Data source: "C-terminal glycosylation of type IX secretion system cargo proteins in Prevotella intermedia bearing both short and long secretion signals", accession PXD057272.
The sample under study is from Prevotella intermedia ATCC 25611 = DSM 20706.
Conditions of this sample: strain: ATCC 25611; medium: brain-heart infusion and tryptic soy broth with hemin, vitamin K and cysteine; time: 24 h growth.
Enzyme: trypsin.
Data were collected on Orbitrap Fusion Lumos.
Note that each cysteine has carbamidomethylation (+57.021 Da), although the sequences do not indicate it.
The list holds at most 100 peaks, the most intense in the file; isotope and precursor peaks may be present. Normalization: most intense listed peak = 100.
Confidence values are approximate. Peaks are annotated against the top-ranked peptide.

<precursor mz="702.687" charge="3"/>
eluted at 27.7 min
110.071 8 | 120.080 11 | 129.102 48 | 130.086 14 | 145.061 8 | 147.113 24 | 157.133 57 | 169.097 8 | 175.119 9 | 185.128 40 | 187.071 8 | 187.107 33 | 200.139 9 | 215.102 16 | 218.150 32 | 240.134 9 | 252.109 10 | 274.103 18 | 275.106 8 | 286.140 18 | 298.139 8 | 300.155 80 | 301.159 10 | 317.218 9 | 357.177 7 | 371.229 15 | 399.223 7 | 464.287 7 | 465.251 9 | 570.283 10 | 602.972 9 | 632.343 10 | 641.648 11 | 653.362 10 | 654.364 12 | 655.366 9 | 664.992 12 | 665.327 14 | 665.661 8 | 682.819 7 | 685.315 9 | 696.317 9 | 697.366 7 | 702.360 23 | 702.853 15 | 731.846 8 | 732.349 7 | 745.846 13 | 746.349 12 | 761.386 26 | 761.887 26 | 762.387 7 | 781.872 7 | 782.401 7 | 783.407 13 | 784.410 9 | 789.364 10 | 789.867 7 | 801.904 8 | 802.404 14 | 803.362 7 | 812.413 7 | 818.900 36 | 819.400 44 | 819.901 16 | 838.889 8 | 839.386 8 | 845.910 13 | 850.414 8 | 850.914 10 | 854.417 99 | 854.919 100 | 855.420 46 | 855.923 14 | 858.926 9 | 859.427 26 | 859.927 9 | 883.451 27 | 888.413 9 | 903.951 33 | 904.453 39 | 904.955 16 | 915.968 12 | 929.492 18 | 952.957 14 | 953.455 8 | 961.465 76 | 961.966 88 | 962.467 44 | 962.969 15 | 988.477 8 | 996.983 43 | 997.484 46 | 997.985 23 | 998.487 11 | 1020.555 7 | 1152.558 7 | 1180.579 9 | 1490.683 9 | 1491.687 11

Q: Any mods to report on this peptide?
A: No reportable modification.

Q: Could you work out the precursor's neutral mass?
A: With 1.00728 as the proton mass, (m/z − 1.00728) × 3 = 2105.039 Da.

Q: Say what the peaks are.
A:
| m/z | ion |
|---|---|
| 147.113 | y1 +K |
| 218.150 | y2 +A |
| 317.218 | y3 +V |
| 464.287 | y4 +F |
| 1020.555 | y9 |
| 632.343 | y11^2 +KD |
| 761.386 | y13^2 +EE |
| 818.900 | y14^2 +D |
| 854.417 | y15^2 +A |
| 903.951 | y16^2 +V |
| 602.972 | y16^3 |
| 961.465 | y17^2 +D |
| 996.983 | y18^2 +A |
| 664.992 | y18^3 |
| 185.128 | b2 +LA |
| 300.155 | b3 +D |
| 399.223 | b4 +V |
| 129.102 | y1-H2O |
| 130.086 | y1-NH3 |
| 200.139 | y2-H2O |
| 845.910 | y15-NH3^2 |
| 952.957 | y17-NH3^2 |
| 988.477 | y18-NH3^2 |
| 696.317 | b7-H2O |
| 157.133 | a2 |
| 371.229 | a4 |
| 187.071 | AD internal |
| 187.107 | DV-CO internal |
| 215.102 | DV internal |
| 286.140 | ADV internal |
| 357.177 | ADVA internal |
| 120.080 | immonium F |
| 301.159 | b3 13C |
| 665.327 | y18^3 13C |
| 665.661 | y18^3 13C2 |
| 761.887 | y13^2 13C |
| 762.387 | y13^2 13C2 |
| 819.400 | y14^2 13C |
| 819.901 | y14^2 13C2 |
| 854.919 | y15^2 13C |
| 855.420 | y15^2 13C2 |
| 855.923 | y15^2 13C3 |
| 904.453 | y16^2 13C |
| 904.955 | y16^2 13C2 |
| 953.455 | y17-NH3^2 13C |
| 961.966 | y17^2 13C |
| 962.467 | y17^2 13C2 |
| 962.969 | y17^2 13C3 |
| 997.484 | y18^2 13C |
| 997.985 | y18^2 13C2 |
| 998.487 | y18^2 13C3 |

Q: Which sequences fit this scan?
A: LADVADEEKDRASQNFVAK
Estimated confidence: secure, 99%